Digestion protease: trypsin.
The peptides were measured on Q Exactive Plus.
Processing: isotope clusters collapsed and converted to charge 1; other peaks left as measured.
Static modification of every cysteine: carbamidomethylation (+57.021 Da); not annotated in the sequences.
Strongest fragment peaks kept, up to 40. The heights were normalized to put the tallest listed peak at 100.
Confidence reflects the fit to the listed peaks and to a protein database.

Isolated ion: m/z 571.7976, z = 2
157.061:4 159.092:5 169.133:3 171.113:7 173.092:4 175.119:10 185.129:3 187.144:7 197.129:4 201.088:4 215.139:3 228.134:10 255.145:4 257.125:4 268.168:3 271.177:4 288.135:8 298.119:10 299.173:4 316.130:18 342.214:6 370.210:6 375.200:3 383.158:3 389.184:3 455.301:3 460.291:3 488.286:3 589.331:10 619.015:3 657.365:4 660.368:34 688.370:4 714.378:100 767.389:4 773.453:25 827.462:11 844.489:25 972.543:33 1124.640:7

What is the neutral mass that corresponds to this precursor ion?
1141.581 Da = 2 × (m/z − 1.00728).

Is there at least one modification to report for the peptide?
No, none to report.

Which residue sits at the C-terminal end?
Arginine (R)

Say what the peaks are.
175.119 y1, 375.200 y3, 488.286 y4, 714.378 y6, 827.462 y7, 316.130 b2, 298.119 b2-18, 288.135 a2, 173.092 internal AE-28, 185.129 internal LA, 201.088 internal AE, 159.092 immonium W

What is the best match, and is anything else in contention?
EWIPELAER (0.98)

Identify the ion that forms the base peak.
The signal at m/z 714.378 is annotated y6: the last 6 residues (PELAER), charge 1+.

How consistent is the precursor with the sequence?
Calculated m/z 571.7957 implies an error of +3.4 ppm.

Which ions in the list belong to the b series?
b2.

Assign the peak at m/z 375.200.
That peak, m/z 375.200, is y3: the last 3 residues (AER), charge 1+.